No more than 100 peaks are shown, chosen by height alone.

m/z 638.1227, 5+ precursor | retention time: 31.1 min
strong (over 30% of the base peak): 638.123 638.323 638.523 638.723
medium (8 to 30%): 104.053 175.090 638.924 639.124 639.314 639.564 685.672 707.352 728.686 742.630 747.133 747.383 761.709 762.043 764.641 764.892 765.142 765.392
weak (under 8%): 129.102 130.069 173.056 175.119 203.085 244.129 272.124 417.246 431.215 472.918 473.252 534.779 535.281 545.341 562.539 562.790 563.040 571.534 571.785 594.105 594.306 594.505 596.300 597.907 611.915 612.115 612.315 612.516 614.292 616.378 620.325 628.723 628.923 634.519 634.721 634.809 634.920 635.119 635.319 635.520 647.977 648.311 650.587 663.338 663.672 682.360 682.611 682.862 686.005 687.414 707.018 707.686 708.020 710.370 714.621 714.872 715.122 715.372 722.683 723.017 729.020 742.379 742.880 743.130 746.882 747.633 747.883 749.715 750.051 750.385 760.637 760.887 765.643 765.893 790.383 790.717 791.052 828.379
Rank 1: MAEEKLTHKMEANKENREAQMAAKLER [confident, 99%]
Matched intensity: 52% | Bond coverage: 13 of 26 | Taxon: Homo sapiens | Measured neutral mass: 3185.577 Da | Order not shown by the fragments: E3-H8, A12-E15, N16-Q20, L25-E26
Matched peaks:
104.053	imm M
175.090	a2
175.119	y1
203.085	b2
417.246	y3
472.918	y12^3
473.252	y12^3+i
534.779	b9^2
535.281	b9^2+i
545.341	y4
611.915	y26^5
612.115	y26^5+i
612.315	y26^5+2i
612.516	y26^5+3i
616.378	y5
620.325	y16^3
634.519	p-H2O^5
634.721	p-NH3^5
634.920	p-NH3^5+i
635.119	p-NH3^5+2i
635.319	p-NH3^5+3i
638.123	p^5
638.323	p^5+i
638.523	p^5+2i
638.723	p^5+3i
663.338	y17^3
663.672	y17^3+i
687.414	y6
707.018	y18^3
707.352	y18^3+i
707.686	y18^3+2i
708.020	y18^3+3i
749.715	y19^3
750.051	y19^3+i
750.385	y19^3+2i
790.383	b20^3
790.717	b20^3+i
791.052	b20^3+2i

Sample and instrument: Sample source (organism): Homo sapiens. Experimental condition: strain: K562; material: cytoplasmic fraction; extract: total protein; method: nanoLC-MS/MS Q Exactive Plus, data-dependent; fraction: unfractionated. The digesting enzyme was trypsin. MS2 fragmentation method: HCD.